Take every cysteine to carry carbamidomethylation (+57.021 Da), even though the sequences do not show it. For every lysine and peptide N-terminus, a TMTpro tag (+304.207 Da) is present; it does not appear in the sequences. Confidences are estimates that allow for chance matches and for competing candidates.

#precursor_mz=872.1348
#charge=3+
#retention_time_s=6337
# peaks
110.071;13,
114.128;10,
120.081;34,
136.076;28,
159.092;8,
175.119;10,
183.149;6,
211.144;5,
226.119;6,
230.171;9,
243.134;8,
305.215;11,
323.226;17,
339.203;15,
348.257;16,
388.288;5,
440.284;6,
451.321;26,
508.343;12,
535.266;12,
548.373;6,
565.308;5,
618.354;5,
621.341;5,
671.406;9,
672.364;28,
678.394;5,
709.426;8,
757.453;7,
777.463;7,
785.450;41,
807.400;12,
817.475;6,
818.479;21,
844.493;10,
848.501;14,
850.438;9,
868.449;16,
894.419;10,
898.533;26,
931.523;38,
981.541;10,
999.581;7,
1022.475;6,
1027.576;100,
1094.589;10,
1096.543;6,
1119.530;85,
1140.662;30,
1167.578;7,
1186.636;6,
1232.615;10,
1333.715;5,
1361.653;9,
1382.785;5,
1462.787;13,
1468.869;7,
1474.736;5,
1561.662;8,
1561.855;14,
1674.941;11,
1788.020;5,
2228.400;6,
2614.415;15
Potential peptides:
  HTEILEILEIPQLMDTCVR [99%]
PTMs: only the fixed ones | Formula: C108[13C]7H193N27[15N]2O35S2 | Theoretical neutral mass: 2613.3831 Da | Cleavages seen: 12 of 18 | Measured neutral mass: 2613.383 Da | Order taken from the database: H1-E3, L13-D15, T16-V18
Assignments: 110.071 (imm(H)), 175.119 (y1), 183.149 (internal IP-CO), 211.144 (internal IP), 226.119 (internal PQ), 243.134 (internal EI), 305.215 (cleaved tag), 339.203 (internal IPQ), 535.266 (y4), 672.364 (b3), 757.453 (a4), 785.450 (b4), 894.419 (y7), 898.533 (b5), 999.581 (a6), 1022.475 (y8), 1027.576 (b6), 1119.530 (y9), 1140.662 (b7), 1232.615 (y10), 1361.653 (y11), 1382.785 (b9), 1474.736 (y12)

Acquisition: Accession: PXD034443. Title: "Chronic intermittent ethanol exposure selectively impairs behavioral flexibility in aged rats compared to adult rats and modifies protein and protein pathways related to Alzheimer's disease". Species of origin: Rattus norvegicus. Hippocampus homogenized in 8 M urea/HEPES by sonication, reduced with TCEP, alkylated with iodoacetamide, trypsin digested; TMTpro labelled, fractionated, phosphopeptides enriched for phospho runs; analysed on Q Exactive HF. Experimental condition: material: hippocampus; time: young adult (8 weeks old at start); tmt mix: ethanol gavage and water gavage rats; fraction: 3. Digest: trypsin. Acquired on Q Exactive HF.